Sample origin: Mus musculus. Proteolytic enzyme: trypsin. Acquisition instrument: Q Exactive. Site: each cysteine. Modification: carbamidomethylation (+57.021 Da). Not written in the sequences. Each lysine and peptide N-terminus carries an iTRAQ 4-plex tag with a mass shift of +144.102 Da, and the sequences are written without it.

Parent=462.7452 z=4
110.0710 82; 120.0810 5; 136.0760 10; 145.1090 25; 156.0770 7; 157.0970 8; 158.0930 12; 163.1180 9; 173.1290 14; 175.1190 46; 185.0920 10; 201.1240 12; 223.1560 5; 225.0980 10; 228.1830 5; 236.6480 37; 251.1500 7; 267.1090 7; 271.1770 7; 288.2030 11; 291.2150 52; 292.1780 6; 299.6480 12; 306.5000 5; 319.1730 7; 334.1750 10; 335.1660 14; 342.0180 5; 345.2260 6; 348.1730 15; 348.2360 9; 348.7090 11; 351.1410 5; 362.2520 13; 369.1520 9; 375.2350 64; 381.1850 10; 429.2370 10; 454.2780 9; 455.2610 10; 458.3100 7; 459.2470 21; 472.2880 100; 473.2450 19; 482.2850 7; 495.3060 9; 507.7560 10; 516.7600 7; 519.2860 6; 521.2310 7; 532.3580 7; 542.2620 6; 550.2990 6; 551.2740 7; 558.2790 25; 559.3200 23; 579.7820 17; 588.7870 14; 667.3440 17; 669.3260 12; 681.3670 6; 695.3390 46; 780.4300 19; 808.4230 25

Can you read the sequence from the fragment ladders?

The precursor is at m/z 462.7452, its charge is 4+, and its neutral mass is 1846.952 Da.

For the y series, read from the C-terminus and start from water plus a proton (19.018):
y1 175.1190: +156.1012 = R
y2 288.2030: +113.0840 = L/I
y3 375.2350: +87.0320 = S
y4 472.2880: +97.0530 = P
y5 559.3200: +87.0320 = S
MH+ minus the last y ion: 1288.64 = an unassigned stretch

b series | from N-terminus | start H+ (1.007):
b1 292.1780: +291.1707 = F with the terminal +144.10
b2 429.2370: +137.0590 = H
b3 558.2790: +129.0420 = E
b4 695.3390: +137.0600 = H
b5 808.4230: +113.0840 = L/I

Across the two ladders, b 808.4230 to the complement of y 559.3200: 481.22 = an unassigned stretch

Together the steps give FHEHL(481.22 Da)SPSLR, with each open stretch written as its mass. Read L as L or I.

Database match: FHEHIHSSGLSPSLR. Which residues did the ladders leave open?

The gap of 481.22 is HSSGL, calculated 481.228.
Calculated mass 1846.956 Da; observed 1846.952 Da.

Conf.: near certain, 99%
Annotated peaks: 175.1190 y1 +R; 288.2030 y2 +L; 375.2350 y3 +S; 472.2880 y4 +P; 236.6480 y4++; 559.3200 y5 +S; 292.1780 b1 +F; 429.2370 b2 +H; 558.2790 b3 +E; 695.3390 b4 +H; 348.1730 b4++; 808.4230 b5 +I; 473.2450 b6++ +H; 516.7600 b7++ +S; 588.7870 b9++ +SG; 158.0930 y1-NH3; 271.1770 y2-NH3; 454.2780 y4-H2O; 455.2610 y4-NH3; 507.7560 b7-H2O++; 551.2740 b8-H2O++; 579.7820 b9-H2O++; 667.3440 a4; 780.4300 a5; 157.0970 internal SP-CO; 173.1290 internal LS-CO; 185.0920 internal SP; 201.1240 internal LS; 223.1560 internal HI-CO; 225.0980 internal HS; 251.1500 internal HI; 267.1090 internal HE; 369.1520 internal HSSG; 110.0710 imm. H; 120.0810 imm. F; 145.1090 whole tag